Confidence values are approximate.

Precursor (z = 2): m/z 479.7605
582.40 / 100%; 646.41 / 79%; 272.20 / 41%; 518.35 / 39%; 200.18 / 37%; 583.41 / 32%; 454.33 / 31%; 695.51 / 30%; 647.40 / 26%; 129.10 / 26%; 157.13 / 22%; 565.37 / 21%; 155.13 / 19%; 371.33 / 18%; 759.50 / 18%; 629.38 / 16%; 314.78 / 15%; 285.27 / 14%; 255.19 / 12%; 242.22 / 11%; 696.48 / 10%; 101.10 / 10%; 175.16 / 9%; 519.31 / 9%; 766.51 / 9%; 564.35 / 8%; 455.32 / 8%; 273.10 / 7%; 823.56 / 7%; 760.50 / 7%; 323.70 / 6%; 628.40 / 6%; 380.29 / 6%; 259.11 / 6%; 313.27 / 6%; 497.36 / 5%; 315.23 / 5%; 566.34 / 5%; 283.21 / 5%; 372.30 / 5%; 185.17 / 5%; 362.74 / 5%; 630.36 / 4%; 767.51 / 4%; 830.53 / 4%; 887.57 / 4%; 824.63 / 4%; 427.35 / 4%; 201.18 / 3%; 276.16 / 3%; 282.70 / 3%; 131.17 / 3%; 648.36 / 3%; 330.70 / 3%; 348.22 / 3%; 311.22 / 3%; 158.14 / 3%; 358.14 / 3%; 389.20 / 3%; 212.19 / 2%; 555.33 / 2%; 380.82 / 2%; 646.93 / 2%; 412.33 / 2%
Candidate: AGAIQM[Oxidation]VPR (confidence 99%)
PTMs: oxidation on M6
Molecular formula: C40H71N13O12S
Monoisotopic mass: 957.5066 Da
Precursor error: -0.1 ppm
Share of listed intensity explained: 49%
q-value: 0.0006
Protein match: Small ribosomal subunit protein uS7c (rps7, P48267)
Location: 81-89
Organism: Chlamydomonas reinhardtii
Precursor neutral mass: 957.506 Da
Stretches of unproven order: none
Assignments: y5+ (646.41), y2+ (272.20), y4+ (518.35), b3+ (200.18), b2+ (129.10), y1-H2O+ (157.13), y3+ (371.33), y6+ (759.50), y5-NH3+ (629.38), a4+ (285.27), y2-NH3+ (255.19), a2+ (101.10), y1+ (175.16), y4+ 13C (519.31), b8-H2O+ (766.51), y6+ 13C (760.50), y5++ (323.70), y5-H2O+ (628.40), y6++ (380.29), b4+ (313.27), y3+ 13C (372.30), y5-NH3+ 13C (630.36), y7+ (830.53), y8+ (887.57)

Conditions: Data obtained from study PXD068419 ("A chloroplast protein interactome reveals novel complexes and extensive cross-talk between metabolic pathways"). Organism: Chlamydomonas reinhardtii. Recorded for this sample: material: cells; genotype: expressing Venus-3xFLAG-tagged chloroplast protein; treatment: anti-FLAG affinity purification; medium: TP medium, air bubbling, 150 umol photons m-2 s-1 light; extract: FLAG pull-down eluate, in-gel tryptic digest. The peptides come from proteins digested with trypsin. The experiment used Orbitrap Fusion Lumos as its mass spectrometer. Fragment masses are of low resolution, good to about 0.5 m/z.